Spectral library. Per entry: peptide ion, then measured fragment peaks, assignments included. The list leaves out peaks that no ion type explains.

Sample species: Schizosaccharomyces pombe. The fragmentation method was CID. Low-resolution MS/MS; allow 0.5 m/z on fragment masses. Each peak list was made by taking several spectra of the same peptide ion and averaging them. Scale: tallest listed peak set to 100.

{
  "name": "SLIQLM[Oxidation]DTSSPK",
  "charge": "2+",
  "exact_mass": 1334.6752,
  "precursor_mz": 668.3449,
  "MZ": [244.20,314.20,331.20,418.20,442.30,511.70,519.30,555.40,568.40,634.40,635.30,659.60,702.40,781.30,782.40,894.40,895.40,901.40,987.50,1005.40,1022.40,1023.40,1074.50,1092.40,1093.60,1135.60],
  "rel_int": [10,6,19,11,5,10,7,7,100,22,8,42,8,42,6,69,11,6,8,25,46,13,16,17,6,10],
  "ion": ["y2","b3","y3","y4","b4","y9^2+","y5","b5","y10^2+","y6","y6 isotope","prec-18^2+","b6","y7","y7 isotope","y8","y8 isotope","b8-17","b9-18","b9 or y9-17","y9","y9 isotope","b10-18","b10","b10 isotope","y10"]
}
Estimated confidence: 0.99

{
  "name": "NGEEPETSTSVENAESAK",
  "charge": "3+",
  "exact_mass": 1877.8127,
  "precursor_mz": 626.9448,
  "MZ": [301.20,305.10,413.20,430.30,434.40,435.50,464.40,499.30,505.40,507.90,557.30,619.20,723.60,725.70,748.50,749.40,757.50,788.10,790.10,844.40,845.70,858.10,934.50,945.50,1032.50,1131.60],
  "rel_int": [11,16,10,31,25,4,21,20,14,22,46,39,51,29,100,13,12,27,19,4,18,28,20,3,4,13],
  "ion": ["b3","y3","b4-17","b4","y4","y4 isotope","b9-18^2+","a5","y5","b10-18^2+","b11-18^2+","y6","b14^2+","y14^2+","y7","y7 isotope","b7","b15^2+","y15^2+","b8","y16-18^2+","b17-18^2+","y9","b9","b10","b11"]
}
Estimated confidence: 0.99

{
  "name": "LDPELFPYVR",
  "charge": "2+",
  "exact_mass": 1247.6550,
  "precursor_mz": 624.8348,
  "MZ": [510.80,534.30,568.20,616.00,681.40,682.40,715.50,716.40,1020.50],
  "rel_int": [100,13,11,10,16,2,11,2,3],
  "ion": ["y8^2+","y4","b5 or y9^2+","prec-18^2+","y5","y5 isotope","b6","b6 isotope","y8"]
}
Estimated confidence: 0.99

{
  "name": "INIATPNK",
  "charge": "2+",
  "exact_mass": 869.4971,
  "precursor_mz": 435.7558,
  "MZ": [200.10,211.10,228.10,261.20,341.30,358.20,359.30,395.10,459.20,460.30,512.30,530.30,531.30,625.50,626.60,643.40,644.40,757.50,758.50],
  "rel_int": [4,10,53,4,18,19,3,14,50,7,22,83,14,10,4,100,19,10,5],
  "ion": ["a2","b2-17","b2","y2","b3","y3","y3 isotope","b4-17","y4","y4 isotope","y5-18","y5","y5 isotope","y6-18","y6-18 isotope","y6","y6 isotope","y7","y7 isotope"]
}
Estimated confidence: 0.99

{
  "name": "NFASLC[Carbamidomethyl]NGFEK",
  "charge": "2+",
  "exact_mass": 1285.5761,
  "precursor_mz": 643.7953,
  "MZ": [234.20,245.20,262.10,276.20,315.20,333.20,402.10,403.20,420.20,480.30,515.30,533.20,586.90,594.20,634.60,676.20,693.30,754.30,755.40,790.40,807.40,867.40,868.50,954.30,955.40,994.40,1007.40,1025.40,1026.50,1123.50,1140.40,1141.40],
  "rel_int": [16,7,23,3,5,26,3,4,5,9,13,7,10,19,43,6,5,60,7,3,4,30,5,83,13,4,6,100,16,5,8,4],
  "ion": ["a2","b2-17","b2","y2","b3-18","b3","b4-18","b4-17","b4","y4","b5-18","b5","y10^2+","y5","prec-18^2+","b6-17","b6","y6","y6 isotope","b7-17","b7","y7","y7 isotope","y8","y8 isotope","b9-17","y9-18","y9","y9 isotope","b10-17","b10","b10 isotope"]
}
Estimated confidence: 0.99